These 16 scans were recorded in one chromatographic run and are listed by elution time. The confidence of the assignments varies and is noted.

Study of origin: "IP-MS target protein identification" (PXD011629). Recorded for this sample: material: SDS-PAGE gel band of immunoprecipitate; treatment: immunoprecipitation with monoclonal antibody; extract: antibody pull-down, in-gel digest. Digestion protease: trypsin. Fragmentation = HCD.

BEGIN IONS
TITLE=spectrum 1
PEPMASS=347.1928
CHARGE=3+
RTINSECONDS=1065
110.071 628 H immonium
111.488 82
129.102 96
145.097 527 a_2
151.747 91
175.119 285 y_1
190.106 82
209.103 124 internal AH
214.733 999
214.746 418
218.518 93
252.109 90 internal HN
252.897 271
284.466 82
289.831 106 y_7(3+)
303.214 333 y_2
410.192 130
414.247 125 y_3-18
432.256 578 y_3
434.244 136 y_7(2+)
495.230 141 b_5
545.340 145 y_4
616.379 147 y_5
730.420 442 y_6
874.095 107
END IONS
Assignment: TAHNAIEKR
Certainty: 0.99

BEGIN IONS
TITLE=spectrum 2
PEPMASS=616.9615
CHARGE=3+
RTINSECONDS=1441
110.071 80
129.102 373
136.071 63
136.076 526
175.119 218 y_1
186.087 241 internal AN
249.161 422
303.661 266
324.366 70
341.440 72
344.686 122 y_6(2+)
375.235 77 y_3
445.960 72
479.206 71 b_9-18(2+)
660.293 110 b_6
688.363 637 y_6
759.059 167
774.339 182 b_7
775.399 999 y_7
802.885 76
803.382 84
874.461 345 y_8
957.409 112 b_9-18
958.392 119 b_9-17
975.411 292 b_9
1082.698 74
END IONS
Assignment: ERESSANNSVSPSESLR
Certainty: 0.90

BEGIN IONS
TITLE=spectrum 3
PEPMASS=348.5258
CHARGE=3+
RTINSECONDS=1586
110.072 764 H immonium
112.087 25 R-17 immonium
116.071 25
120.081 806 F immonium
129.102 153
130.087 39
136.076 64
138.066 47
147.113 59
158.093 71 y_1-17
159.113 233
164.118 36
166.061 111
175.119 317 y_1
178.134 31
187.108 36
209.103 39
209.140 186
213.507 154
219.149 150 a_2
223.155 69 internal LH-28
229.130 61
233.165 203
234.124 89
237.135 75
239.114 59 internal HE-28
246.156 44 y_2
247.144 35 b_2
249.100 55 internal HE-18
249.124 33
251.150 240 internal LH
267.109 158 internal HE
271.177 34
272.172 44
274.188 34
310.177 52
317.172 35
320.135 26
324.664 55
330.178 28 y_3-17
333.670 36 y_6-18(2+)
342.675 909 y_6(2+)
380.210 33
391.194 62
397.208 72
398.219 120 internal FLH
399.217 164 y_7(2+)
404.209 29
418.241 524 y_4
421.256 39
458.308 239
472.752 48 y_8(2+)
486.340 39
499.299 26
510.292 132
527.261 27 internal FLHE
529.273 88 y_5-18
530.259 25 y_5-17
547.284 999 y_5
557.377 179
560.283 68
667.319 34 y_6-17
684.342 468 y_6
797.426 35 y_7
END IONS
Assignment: VFLHEATAR
Certainty: 0.99

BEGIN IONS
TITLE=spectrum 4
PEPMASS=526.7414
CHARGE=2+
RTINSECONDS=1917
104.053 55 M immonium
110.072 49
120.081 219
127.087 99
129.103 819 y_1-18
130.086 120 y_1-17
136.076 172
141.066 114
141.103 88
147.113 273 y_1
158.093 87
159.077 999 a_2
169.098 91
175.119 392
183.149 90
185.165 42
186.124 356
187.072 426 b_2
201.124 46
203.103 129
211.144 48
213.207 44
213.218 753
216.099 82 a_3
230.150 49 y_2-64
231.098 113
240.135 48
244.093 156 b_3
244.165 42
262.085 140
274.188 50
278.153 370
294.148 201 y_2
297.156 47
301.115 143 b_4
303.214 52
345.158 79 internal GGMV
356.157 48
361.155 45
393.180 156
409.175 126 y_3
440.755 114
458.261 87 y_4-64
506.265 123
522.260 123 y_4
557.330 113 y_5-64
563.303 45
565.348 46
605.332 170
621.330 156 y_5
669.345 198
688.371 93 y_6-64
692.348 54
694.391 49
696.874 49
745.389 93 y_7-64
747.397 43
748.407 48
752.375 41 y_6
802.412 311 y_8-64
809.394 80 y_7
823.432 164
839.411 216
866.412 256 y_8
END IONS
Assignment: DAGGMVIDM(+15.99)K
Certainty: 0.65
Alternatives: DAGGM(+15.99)VIDMK (prob. 0.35)
The site of the modification is ambiguous.

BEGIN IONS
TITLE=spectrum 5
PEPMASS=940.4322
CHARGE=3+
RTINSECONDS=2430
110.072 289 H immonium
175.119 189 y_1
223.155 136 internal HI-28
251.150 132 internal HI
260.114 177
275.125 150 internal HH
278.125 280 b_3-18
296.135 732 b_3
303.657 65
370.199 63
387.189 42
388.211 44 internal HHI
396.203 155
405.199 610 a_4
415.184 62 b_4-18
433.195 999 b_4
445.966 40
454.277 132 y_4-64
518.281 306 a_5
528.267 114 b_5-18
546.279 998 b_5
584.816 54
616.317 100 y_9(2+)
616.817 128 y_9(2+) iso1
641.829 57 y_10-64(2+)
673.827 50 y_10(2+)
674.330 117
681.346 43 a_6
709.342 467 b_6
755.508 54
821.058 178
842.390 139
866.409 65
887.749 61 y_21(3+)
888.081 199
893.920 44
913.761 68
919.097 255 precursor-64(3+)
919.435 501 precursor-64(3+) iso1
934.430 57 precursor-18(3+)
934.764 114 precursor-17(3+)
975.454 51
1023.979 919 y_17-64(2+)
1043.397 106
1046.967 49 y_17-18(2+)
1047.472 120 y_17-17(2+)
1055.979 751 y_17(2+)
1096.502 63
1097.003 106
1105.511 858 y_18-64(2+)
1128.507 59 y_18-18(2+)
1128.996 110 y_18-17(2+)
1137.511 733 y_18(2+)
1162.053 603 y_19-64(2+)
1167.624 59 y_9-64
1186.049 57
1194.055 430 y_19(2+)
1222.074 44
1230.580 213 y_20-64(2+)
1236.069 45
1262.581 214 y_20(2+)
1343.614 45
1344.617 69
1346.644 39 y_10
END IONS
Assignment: ASHHIYPYSSSQDDEEWLRPVM(+15.99)R
Certainty: 0.90

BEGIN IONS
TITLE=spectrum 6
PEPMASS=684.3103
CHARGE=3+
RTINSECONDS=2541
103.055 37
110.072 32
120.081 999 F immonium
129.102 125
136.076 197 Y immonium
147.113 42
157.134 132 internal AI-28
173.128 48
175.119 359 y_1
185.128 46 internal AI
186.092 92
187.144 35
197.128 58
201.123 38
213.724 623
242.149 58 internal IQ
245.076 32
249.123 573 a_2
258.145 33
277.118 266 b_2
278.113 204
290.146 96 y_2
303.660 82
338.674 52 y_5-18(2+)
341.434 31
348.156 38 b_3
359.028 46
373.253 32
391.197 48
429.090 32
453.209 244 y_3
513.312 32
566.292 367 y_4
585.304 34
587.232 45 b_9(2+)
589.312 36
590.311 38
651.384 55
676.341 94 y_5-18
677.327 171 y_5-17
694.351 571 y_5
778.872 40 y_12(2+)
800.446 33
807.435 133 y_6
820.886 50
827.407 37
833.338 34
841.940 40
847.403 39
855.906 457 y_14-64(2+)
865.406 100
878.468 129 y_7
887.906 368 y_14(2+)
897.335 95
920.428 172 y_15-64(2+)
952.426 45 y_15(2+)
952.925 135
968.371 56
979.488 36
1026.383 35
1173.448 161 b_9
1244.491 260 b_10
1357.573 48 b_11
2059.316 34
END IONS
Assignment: FEAM(+15.99)ERYDDAIQLYDR
Certainty: 0.99

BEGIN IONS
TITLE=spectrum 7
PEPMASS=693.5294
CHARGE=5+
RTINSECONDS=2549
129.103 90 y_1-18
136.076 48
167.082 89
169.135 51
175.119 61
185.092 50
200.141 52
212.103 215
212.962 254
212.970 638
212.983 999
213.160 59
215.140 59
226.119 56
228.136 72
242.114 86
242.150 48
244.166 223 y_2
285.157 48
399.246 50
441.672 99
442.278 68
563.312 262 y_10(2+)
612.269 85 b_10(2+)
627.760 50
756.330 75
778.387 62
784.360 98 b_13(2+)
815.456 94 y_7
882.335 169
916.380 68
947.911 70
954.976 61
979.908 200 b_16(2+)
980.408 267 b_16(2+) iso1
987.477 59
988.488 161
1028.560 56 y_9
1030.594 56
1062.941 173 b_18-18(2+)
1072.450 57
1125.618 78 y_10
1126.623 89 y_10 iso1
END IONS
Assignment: GHREEEQEDLTKDM(+15.99)DEPSPVPNVEEVTLPK
Certainty: 0.60

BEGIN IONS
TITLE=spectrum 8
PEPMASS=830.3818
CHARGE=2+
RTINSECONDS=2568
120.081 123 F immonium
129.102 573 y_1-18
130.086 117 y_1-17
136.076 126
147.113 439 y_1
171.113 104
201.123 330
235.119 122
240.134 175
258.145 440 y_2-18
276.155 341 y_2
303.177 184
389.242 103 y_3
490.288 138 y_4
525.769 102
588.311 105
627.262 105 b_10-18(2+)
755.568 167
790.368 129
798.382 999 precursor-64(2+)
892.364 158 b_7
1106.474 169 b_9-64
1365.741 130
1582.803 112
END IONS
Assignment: M(+15.99)DRNVEMFMTIEK
Certainty: 0.55
Alternatives: MDRNVEM(+15.99)FMTIEK (prob. 0.35)
The site of the modification is ambiguous.

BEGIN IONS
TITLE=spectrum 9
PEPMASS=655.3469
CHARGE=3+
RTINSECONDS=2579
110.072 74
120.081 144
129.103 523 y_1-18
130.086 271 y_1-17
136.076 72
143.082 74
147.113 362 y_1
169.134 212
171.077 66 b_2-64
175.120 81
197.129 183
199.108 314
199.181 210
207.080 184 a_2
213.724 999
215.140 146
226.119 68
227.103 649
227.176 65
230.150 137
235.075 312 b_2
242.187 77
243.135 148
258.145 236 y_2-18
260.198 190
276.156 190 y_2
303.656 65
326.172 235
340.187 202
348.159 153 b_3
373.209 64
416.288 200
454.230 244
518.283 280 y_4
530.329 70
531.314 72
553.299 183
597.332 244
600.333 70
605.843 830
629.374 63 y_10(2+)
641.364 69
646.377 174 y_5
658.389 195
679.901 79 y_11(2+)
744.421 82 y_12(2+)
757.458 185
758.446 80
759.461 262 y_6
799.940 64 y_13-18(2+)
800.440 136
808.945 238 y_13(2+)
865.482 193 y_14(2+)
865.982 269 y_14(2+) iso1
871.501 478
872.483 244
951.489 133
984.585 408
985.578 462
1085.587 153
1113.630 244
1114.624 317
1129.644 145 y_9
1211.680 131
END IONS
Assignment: M(+15.99)SLEETKEQILKLEEK
Certainty: 0.99

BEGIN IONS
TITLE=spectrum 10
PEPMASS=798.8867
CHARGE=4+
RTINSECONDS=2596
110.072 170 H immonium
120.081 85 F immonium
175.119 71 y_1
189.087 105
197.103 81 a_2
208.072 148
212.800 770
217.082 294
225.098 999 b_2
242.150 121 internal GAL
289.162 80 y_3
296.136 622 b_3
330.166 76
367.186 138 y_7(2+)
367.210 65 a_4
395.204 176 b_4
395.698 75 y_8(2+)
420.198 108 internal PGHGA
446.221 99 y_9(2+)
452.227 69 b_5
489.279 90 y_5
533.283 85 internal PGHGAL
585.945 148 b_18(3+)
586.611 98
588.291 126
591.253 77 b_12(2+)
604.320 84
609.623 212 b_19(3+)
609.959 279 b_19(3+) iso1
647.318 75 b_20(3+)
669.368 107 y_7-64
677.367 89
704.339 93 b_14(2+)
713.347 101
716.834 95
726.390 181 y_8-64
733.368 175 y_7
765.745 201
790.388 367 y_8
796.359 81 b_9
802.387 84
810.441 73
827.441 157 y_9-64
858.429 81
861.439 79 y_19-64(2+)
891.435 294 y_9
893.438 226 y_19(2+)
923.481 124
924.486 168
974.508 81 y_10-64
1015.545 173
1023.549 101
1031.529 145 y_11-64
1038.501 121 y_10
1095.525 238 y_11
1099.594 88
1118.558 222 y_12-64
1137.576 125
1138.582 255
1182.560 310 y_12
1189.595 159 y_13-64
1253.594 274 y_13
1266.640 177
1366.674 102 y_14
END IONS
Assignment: SHAVGTAGDM(+15.99)HTLLPGHGALASGFTGPM(+15.99)SLGGR
Certainty: 0.99

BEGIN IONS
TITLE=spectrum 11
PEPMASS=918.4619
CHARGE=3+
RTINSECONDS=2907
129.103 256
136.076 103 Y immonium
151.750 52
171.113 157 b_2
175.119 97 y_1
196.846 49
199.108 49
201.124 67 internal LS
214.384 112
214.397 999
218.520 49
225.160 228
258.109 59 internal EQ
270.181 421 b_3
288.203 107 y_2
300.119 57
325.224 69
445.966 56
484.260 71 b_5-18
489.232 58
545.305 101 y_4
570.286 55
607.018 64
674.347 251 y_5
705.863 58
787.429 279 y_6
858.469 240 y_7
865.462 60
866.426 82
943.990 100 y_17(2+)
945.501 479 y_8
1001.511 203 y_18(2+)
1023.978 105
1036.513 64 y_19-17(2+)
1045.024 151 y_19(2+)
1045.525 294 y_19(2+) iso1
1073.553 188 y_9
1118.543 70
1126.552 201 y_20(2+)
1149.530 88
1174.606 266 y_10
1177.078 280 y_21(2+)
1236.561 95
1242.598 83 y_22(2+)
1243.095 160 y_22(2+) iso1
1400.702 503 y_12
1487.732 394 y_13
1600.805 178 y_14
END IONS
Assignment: LGVMTYSDTGKLSPETQSAIEQEIR
Certainty: 0.99

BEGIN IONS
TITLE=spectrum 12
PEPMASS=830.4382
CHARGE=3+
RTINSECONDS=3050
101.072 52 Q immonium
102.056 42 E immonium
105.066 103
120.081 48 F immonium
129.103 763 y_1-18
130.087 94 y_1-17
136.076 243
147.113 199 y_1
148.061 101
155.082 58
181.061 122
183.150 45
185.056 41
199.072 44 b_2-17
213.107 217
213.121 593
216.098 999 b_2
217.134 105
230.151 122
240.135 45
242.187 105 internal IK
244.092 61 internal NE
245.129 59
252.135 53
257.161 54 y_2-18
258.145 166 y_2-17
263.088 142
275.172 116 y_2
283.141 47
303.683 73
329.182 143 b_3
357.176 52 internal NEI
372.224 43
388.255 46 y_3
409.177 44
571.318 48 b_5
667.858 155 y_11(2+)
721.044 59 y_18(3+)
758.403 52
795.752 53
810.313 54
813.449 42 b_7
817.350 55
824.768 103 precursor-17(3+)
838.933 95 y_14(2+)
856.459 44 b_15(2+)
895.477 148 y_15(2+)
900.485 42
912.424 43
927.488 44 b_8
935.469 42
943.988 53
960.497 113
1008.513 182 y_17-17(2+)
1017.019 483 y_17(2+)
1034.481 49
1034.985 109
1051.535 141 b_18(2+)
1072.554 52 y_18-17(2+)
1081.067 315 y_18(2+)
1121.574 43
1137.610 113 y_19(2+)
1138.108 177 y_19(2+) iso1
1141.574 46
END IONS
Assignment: SQIKNEINIDTLARDEFNLQK
Certainty: 0.99

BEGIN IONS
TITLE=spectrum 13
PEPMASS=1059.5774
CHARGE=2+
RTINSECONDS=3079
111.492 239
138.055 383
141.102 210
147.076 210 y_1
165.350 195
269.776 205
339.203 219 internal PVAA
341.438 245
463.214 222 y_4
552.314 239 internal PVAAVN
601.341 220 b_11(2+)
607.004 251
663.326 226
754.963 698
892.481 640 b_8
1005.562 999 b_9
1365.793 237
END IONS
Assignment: TKIYSVEALPVAAVNVQSTQ
Certainty: 0.90

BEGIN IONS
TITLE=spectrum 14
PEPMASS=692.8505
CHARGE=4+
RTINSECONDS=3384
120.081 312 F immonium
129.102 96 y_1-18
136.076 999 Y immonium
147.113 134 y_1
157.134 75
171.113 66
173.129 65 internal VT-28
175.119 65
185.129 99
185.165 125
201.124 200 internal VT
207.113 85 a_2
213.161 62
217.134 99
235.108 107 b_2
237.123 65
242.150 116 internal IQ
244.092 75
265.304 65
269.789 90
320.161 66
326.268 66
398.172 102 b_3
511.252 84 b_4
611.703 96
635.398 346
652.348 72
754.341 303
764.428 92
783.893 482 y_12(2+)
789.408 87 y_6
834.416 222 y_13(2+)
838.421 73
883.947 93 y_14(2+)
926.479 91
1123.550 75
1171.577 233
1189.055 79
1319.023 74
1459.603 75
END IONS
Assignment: YAYIQVTYVTPFFEEKEIEDRK
Certainty: 0.90

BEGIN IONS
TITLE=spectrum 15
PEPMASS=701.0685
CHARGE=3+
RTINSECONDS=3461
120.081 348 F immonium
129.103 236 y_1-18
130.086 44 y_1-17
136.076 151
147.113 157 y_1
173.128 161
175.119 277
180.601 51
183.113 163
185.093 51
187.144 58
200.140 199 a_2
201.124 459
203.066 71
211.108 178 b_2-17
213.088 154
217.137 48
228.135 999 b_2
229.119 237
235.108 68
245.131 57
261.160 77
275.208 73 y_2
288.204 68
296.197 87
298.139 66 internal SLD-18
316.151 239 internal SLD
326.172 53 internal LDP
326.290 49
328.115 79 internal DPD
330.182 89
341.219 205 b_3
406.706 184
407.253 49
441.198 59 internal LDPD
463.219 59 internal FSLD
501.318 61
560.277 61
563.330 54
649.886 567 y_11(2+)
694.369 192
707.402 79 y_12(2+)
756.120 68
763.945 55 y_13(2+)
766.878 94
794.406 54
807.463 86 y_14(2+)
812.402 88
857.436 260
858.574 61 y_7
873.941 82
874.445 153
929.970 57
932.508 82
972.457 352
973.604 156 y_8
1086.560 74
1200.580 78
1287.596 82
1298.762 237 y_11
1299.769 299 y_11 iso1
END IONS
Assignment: LNLFSLDPDIDTLKLQKK
Certainty: 0.99

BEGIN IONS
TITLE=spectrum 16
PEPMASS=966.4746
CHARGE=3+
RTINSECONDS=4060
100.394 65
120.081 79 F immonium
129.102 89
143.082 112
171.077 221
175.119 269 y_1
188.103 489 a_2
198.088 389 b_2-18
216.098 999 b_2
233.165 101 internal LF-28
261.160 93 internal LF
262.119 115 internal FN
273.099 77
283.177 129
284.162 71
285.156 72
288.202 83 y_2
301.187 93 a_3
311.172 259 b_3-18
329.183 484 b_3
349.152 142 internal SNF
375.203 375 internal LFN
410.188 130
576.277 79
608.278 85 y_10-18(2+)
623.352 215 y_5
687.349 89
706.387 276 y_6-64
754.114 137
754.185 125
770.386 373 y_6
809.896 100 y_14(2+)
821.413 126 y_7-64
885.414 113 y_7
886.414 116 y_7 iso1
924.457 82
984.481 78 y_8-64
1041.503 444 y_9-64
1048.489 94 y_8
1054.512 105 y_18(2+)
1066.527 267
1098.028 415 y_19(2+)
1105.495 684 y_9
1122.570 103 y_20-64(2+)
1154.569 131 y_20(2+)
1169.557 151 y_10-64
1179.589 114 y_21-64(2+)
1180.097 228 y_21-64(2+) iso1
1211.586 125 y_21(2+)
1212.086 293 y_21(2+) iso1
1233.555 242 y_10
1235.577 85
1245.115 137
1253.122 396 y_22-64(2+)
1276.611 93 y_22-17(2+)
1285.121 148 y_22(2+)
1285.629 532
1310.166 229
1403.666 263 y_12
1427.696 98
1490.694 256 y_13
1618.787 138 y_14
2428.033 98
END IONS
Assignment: NTLFNLSNFLDKSGLQGYDM(+15.99)STFIR
Certainty: 0.99